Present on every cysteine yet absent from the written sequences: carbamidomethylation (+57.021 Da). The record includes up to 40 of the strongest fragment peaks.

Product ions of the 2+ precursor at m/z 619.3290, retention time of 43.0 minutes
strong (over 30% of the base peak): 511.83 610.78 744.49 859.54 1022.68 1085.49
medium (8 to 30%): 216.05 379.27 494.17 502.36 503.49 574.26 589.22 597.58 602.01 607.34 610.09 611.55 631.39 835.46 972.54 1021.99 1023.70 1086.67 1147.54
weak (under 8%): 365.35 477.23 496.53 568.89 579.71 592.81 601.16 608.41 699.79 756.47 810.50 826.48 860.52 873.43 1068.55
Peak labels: 365.35 y3, 502.36 y4, 631.39 y5, 744.49 y6, 859.54 y7, 1022.68 y8, 511.83 y8^2+, 568.89 y9^2+, 216.05 b2, 379.27 b3, 494.17 b4, 607.34 b5, 873.43 b7, 972.54 b8, 1085.49 b9, 477.23 b4-17, 589.22 b5-18, 1068.55 b9-17, 610.78 precursor-18^2+, 503.49 y4 iso1, 608.41 b5 iso1, 860.52 y7 iso1, 1023.70 y8 iso1, 1086.67 b9 iso1
Proposed sequence: TNYDIEHVIK(+6.02)
Posterior probability: 99%
Competing matches: none in contention
Formula: C49[13C]6H86N14O18 | Theoretical neutral mass: 1236.6446 Da | Error: -0.9 ppm | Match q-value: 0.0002 | Protein: Annexin A6 (Anxa6, P14824) | Taxon: Mus musculus

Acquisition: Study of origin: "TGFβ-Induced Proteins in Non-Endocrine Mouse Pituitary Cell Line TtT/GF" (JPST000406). The sample was sourced from Mus musculus. The sample: strain: TtT/GF; material: cultured cells; silac mix: vehicle (light) and SB431542 TGFβ receptor I inhibitor (heavy); fraction: fraction 10. Digestion enzyme: trypsin. These spectra were measured on LTQ Orbitrap. MS2 resolution: low (0.5 m/z tolerance).